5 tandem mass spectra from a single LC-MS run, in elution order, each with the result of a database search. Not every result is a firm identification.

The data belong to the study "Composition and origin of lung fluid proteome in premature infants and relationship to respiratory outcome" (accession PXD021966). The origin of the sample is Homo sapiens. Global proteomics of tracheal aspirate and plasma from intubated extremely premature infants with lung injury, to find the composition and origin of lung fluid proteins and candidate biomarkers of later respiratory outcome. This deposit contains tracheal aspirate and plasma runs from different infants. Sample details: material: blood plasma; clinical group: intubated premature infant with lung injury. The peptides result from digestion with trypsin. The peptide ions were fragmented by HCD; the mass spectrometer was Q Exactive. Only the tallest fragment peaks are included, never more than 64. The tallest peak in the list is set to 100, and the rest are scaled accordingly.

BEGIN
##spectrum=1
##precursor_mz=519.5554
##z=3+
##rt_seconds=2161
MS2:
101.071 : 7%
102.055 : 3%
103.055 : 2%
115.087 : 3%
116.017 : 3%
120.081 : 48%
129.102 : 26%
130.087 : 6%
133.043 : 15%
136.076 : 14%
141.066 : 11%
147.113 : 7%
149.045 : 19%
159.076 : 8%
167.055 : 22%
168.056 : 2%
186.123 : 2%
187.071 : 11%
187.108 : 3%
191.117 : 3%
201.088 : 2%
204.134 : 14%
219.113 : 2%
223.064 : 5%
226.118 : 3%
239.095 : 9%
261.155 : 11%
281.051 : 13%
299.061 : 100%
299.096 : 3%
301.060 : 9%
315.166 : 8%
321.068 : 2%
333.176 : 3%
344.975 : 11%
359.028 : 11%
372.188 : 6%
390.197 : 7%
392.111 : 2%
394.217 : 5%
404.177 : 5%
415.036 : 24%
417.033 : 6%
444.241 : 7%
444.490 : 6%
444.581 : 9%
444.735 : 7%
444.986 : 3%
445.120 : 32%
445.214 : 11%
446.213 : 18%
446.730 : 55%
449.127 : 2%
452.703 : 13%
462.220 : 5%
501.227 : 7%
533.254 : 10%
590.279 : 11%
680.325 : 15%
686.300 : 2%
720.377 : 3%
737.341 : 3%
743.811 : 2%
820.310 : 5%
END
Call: (+57.02)-ADDKETC(+57.02)FAEEGK
Confidence: 0.15
Close rivals: ADDKE(+57.02)TC(+57.02)FAEEGK, 0.15; ADDKETC(+57.02)FAEE(+57.02)GK, 0.15; ADD(+57.02)KETC(+57.02)FAEEGK, 0.10; anything else, 0.45
Too few site-determining ions to place the modification firmly.
Fragment ions (top candidate): 101.071: a1, 102.055: immonium E, 120.081: immonium F, 129.102: y1-H2O, 130.087: y1-NH3, 133.043: immonium C(cam), 147.113: y1, 186.123: y2-H2O, 187.108: y2-NH3, 204.134: y2, 315.166: y3-H2O, 333.176: y3, 462.220: y4, 533.254: y5, 680.325: y6

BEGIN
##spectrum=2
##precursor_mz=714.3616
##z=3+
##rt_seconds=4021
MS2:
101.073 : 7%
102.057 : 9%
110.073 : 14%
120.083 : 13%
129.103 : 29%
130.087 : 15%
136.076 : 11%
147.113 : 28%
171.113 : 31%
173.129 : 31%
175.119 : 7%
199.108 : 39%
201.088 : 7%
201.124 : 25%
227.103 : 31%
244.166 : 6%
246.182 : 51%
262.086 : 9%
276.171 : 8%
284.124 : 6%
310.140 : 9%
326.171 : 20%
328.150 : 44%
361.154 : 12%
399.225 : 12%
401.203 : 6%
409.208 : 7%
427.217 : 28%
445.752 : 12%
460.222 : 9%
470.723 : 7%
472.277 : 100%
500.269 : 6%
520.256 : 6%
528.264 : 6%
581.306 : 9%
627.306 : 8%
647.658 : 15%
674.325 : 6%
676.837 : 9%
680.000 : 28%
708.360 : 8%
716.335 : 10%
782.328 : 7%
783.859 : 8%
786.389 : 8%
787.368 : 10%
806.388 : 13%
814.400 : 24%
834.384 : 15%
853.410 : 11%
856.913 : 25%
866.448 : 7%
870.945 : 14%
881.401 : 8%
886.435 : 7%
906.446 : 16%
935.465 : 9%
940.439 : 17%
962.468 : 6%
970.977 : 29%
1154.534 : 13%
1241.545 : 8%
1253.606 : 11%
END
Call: SLAELGGH(+57.02)LDQQVEEFRR
Confidence: 0.25
Close rivals: SLAELGGHLDQQVE(+57.02)EFRR, 0.05; SLAELGGHLDQQVEE(+57.02)FRR, 0.05; anything else, 0.65
Too few site-determining ions to place the modification firmly.
Fragment ions (top candidate): 110.073: immonium H, 120.083: immonium F, 173.129: a2, 175.119: y1, 201.124: b2, 244.166: a3, 401.203: b4, 647.658: y16+++, 708.360: parent-H2O+++, 814.400: y13++, 870.945: y14++, 935.465: y15++, 962.468: y16-NH3++, 970.977: y16++

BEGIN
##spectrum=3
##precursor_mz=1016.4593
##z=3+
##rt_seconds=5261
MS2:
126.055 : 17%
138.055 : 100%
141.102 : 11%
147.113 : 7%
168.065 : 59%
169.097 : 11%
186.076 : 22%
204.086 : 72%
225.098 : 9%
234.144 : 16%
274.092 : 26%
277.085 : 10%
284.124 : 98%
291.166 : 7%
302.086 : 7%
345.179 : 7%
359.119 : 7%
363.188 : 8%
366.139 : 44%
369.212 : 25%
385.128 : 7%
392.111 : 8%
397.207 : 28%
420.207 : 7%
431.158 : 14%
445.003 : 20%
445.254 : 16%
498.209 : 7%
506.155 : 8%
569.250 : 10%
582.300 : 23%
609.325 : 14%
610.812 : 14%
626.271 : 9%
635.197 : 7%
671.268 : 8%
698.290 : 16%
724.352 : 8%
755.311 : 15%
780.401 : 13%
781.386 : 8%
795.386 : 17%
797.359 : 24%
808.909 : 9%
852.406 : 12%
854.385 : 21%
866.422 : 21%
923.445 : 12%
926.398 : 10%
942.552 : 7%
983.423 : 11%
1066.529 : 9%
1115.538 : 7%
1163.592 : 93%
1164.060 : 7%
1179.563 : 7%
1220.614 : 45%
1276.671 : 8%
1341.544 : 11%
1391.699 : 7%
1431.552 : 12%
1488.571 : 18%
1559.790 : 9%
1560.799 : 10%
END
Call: SHC(+57.02)IAEVE(+57.02)NDEM(+15.99)PADLPSLAADFVESK
Confidence: 0.25
Close rivals: SHC(+57.02)IAEVENDE(+57.02)M(+15.99)PADLPSLAADFVESK, 0.20; SHC(+57.02)IAE(+57.02)VENDEM(+15.99)PADLPSLAADFVESK, 0.15; SHC(+57.02)IAEVEND(+57.02)EM(+15.99)PADLPSLAADFVESK, 0.10; anything else, 0.30
Too few site-determining ions to place the modification firmly.
Fragment ions (top candidate): 147.113: y1, 225.098: b2, 234.144: y2, 284.124: PAD internal, 345.179: y3-H2O, 359.119: NDE internal, 363.188: y3, 369.212: PSLA internal, 385.128: b3, 392.111: DEM(+15.99) internal, 397.207: PADL internal, 431.158: M(+15.99)PAD internal, 498.209: b4, 506.155: NDEM(+15.99) internal, 569.250: b5, 582.300: y11++, 609.325: y5, 671.268: b11++, 698.290: b6, 724.352: y6, 780.401: y15++, 795.386: y7, 797.359: b7, 866.422: y8, 983.423: b8, 1066.529: y10, 1163.592: y11, 1276.671: y12, 1341.544: b11, 1391.699: y13, 1488.571: b12, 1559.790: y15, 1560.799: y15 isotope

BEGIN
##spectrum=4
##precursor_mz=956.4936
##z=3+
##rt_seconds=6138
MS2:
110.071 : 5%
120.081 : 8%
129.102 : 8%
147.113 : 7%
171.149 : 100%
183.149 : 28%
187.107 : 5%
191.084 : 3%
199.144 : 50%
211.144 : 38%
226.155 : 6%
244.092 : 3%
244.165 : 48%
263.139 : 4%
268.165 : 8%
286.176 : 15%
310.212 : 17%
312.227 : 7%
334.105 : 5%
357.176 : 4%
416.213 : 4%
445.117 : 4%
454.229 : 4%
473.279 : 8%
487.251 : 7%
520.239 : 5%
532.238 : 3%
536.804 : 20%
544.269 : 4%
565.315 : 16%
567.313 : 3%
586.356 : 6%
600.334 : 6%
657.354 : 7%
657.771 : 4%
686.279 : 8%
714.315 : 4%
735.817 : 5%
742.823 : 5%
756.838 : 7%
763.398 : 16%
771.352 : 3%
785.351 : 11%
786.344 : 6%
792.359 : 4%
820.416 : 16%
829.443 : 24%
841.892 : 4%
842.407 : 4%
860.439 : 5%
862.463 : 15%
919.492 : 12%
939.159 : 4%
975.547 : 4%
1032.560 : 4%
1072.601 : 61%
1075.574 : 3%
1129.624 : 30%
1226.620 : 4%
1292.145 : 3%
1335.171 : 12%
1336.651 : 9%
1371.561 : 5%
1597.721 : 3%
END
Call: VVSMDENFH(+57.02)PLNELIPLVYIQDPK
Confidence: 0.35
Close rivals: VVSMDE(+57.02)NFHPLNELIPLVYIQDPK, 0.25; VVSMDENFHPLNE(+57.02)LIPLVYIQDPK, 0.10; anything else, 0.30
Too few site-determining ions to place the modification firmly.
Fragment ions (top candidate): 110.071: immonium H, 120.081: immonium F, 129.102: y1-H2O, 147.113: y1, 171.149: a2, 183.149: PL-CO internal, 187.107: VS internal, 199.144: b2, 211.144: PL internal, 226.155: y2-H2O, 244.092: EN internal, 244.165: y2, 263.139: VY internal, 268.165: b3-H2O, 286.176: b3, 310.212: PLV internal, 334.105: SMD internal, 357.176: LNE internal, 454.229: PLNE internal, 487.251: y4, 520.239: YIQD internal, 532.238: b5, 536.804: y9++, 567.313: PLNEL internal, 586.356: PLVYI internal, 600.334: y5, 763.398: y6, 785.351: b13++, 841.892: b14++, 862.463: y7, 975.547: y8, 1072.601: y9, 1335.171: y22++

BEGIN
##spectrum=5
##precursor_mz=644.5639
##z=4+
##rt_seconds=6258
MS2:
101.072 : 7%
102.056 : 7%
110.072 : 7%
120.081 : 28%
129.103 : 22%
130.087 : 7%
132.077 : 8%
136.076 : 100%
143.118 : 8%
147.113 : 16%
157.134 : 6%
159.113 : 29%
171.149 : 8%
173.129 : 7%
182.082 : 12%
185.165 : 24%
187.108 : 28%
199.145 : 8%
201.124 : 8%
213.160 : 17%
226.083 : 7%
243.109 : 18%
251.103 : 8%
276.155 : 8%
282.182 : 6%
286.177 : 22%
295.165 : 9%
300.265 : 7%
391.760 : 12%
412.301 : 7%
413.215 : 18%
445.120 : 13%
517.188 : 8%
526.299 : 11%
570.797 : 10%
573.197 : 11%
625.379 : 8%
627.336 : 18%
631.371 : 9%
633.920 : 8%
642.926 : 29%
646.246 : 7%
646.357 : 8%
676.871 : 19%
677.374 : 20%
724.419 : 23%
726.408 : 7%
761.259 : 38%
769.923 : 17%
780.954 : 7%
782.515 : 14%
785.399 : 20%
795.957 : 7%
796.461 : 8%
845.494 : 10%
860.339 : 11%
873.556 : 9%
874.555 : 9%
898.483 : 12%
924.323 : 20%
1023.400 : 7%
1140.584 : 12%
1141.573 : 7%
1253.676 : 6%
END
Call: (+57.02)-MPC(+57.02)AEDYLSVVLNQLC(+57.02)VLHEK
Confidence: 0.70
Close rivals: anything else, 0.30
Fragment ions: 101.072: immonium Q, 102.056: immonium E, 110.072: immonium H, 129.103: y1-H2O, 130.087: y1-NH3, 136.076: immonium Y, 147.113: y1, 159.113: SV-CO internal, 171.149: VV-CO internal, 173.129: LS-CO internal, 185.165: VL-CO internal, 187.108: SV internal, 199.145: VV internal, 201.124: LS internal, 213.160: VL internal, 243.109: NQ internal, 276.155: y2, 286.177: SVV internal, 413.215: y3, 517.188: b4, 526.299: y4, 570.797: y9++, 573.197: PC(+57.02)AED internal, 627.336: y10++, 676.871: y11++, 677.374: y11++ isotope, 726.408: y12++, 761.259: b6, 769.923: y13++, 785.399: y6, 898.483: y7, 924.323: b7, 1140.584: y9, 1253.676: y10